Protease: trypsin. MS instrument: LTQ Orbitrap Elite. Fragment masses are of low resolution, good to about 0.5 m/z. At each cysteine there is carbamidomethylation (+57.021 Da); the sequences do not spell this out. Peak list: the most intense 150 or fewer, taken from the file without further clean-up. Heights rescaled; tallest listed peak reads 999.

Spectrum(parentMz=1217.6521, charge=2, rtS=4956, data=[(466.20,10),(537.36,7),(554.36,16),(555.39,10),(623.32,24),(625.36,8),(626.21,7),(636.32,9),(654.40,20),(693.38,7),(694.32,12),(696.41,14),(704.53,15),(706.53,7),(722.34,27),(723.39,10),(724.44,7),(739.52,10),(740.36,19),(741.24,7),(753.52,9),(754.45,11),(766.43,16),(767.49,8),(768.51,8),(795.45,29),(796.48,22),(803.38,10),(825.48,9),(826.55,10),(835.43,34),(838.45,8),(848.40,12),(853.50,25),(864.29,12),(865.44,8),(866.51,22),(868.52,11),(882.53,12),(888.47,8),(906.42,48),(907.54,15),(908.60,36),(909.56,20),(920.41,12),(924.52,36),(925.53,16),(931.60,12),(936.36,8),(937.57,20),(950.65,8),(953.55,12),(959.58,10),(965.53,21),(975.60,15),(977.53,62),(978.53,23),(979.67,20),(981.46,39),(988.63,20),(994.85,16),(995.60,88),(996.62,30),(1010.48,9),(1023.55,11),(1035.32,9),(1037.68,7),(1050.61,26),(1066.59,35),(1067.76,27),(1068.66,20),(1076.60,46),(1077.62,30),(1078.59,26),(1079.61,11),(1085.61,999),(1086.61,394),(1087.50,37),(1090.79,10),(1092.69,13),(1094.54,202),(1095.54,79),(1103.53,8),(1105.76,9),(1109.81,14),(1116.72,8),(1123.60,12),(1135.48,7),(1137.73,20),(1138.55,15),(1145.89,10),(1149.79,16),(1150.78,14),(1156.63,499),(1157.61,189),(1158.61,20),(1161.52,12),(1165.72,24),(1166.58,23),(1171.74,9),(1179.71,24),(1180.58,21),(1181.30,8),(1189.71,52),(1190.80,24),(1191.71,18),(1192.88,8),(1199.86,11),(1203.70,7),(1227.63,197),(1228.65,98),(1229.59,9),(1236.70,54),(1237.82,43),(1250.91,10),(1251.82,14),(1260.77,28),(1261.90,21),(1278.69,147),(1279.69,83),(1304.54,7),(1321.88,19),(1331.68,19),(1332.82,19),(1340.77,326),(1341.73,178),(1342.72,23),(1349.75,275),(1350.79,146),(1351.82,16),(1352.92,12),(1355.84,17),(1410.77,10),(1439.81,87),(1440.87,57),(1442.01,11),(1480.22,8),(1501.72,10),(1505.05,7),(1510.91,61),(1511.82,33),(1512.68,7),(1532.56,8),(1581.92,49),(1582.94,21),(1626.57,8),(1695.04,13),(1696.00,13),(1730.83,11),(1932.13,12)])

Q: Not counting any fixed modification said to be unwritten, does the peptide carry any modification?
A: Modifications to report: none.

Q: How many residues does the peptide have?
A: A total of 24 residues.

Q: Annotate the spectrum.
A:
m/z 1085.61: y(10)
m/z 1156.63: y(11)
m/z 1227.63: y(12)
m/z 1340.77: y(13)
m/z 1439.81: y(14)
m/z 1510.91: y(15)
m/z 1581.92: y(16)
m/z 853.50: b(8)
m/z 924.52: b(9)
m/z 995.60: b(10)
m/z 1094.54: b(11)
m/z 1278.69: b(13)
m/z 1349.75: b(14)
m/z 623.32: b(6)-H2O
m/z 722.34: b(7)-H2O
m/z 835.43: b(8)-H2O
m/z 906.42: b(9)-H2O
m/z 977.53: b(10)-H2O
m/z 1076.60: b(11)-H2O
m/z 1189.71: b(12)-H2O
m/z 1260.77: b(13)-H2O
m/z 1066.59: a(11)
m/z 1179.71: a(12)
m/z 723.39: b(7)-H2O iso1
m/z 907.54: b(9)-H2O iso1
m/z 925.53: b(9) iso1
m/z 996.62: b(10) iso1
m/z 1086.61: y(10) iso1
m/z 1095.54: b(11) iso1
m/z 1157.61: y(11) iso1
m/z 1190.80: b(12)-H2O iso1
m/z 1228.65: y(12) iso1
m/z 1261.90: b(13)-H2O iso1
m/z 1279.69: b(13) iso1
m/z 1341.73: y(13) iso1
m/z 1350.79: b(14) iso1
m/z 1440.87: y(14) iso1
m/z 1511.82: y(15) iso1
m/z 1582.94: y(16) iso1

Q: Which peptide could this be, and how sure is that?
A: EGLPEDVLAAVIAAPGQVTVEEAR, probability 0.90

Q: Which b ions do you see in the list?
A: b8, b9, b10, b11, b13 and b14.

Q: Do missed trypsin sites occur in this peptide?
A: Missed sites: 0.